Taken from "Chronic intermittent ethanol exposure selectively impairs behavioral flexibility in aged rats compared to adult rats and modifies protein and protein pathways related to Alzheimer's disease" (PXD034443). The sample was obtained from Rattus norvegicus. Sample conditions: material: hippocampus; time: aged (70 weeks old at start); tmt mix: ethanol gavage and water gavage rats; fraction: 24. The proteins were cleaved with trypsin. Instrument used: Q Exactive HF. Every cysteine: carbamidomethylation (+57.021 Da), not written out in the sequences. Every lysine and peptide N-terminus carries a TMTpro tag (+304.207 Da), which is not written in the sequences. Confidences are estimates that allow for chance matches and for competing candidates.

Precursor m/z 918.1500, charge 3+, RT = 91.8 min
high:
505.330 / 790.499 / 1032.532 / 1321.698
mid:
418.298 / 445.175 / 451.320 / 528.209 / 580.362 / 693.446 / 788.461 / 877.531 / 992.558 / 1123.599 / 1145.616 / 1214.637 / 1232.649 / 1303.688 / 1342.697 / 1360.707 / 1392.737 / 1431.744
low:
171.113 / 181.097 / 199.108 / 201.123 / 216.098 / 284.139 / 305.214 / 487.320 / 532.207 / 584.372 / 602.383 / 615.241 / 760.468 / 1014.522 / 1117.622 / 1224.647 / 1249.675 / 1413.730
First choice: LSPWEDLSQAPTMDSPLEK, 0.99
Share of listed intensity explained: 99%; Backbone bonds with an ion: 17 of 18; Precursor neutral mass: 2751.428 Da; Residues whose order the peaks leave open: E5-D6
What each peak is:
| m/z | ion |
|---|---|
| 451.320 | y1 |
| 580.362 | y2 |
| 693.446 | y3 |
| 790.499 | y4 |
| 877.531 | y5 |
| 992.558 | y6 |
| 1123.599 | y7 |
| 1224.647 | y8 |
| 1321.698 | y9 |
| 1392.737 | y10 |
| 418.298 | b1 |
| 505.330 | b2 |
| 602.383 | b3 |
| 788.461 | b4 |
| 1032.532 | b6 |
| 1145.616 | b7 |
| 1232.649 | b8 |
| 1360.707 | b9 |
| 1431.744 | b10 |
| 1303.688 | y9-H2O |
| 487.320 | b2-H2O |
| 584.372 | b3-H2O |
| 1014.522 | b6-H2O |
| 1214.637 | b8-H2O |
| 1342.697 | b9-H2O |
| 1413.730 | b10-H2O |
| 760.468 | a4 |
| 1117.622 | a7 |
| 171.113 | PT-CO internal |
| 181.097 | PT-H2O internal |
| 199.108 | PT internal |
| 201.123 | LS internal |
| 216.098 | SQ internal |
| 284.139 | PW internal |
| 445.175 | PTMD internal |
| 528.209 | PWED internal |
| 532.207 | PTMDS internal |
| 305.214 | tag ion |